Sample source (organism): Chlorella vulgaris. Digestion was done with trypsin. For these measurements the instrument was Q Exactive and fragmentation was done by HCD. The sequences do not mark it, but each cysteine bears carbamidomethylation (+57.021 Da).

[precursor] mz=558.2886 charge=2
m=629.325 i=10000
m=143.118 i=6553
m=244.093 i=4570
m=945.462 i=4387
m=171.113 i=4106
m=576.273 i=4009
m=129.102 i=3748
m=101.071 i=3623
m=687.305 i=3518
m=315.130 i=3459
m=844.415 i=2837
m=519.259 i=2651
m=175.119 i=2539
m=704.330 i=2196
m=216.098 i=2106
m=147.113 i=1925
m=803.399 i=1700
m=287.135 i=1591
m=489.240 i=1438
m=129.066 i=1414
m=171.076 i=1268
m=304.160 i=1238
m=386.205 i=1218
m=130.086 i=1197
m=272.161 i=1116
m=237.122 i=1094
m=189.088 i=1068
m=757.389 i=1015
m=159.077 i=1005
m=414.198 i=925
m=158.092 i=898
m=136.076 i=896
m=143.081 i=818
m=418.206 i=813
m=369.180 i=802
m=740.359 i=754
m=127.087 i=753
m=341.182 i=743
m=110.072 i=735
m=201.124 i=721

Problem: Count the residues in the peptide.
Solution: The peptide is 10 residues long.

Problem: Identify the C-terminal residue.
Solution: R, that is, arginine.

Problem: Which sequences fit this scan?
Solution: AVTSQPVEER
Confidence: confident

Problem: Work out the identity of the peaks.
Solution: [(101.071, "imm(Q)"), (143.118, "a2"), (158.092, "y1-17"), (171.076, "int. TS-18"), (171.113, "b2"), (175.119, "y1"), (189.088, "int. TS"), (201.124, "int. VT"), (216.098, "int. SQ"), (272.161, "b3"), (287.135, "y2-17"), (304.160, "y2"), (341.182, "b4-18"), (414.198, "y7-17^2"), (629.325, "y5"), (740.359, "y6-17"), (757.389, "y6"), (844.415, "y7"), (945.462, "y8")]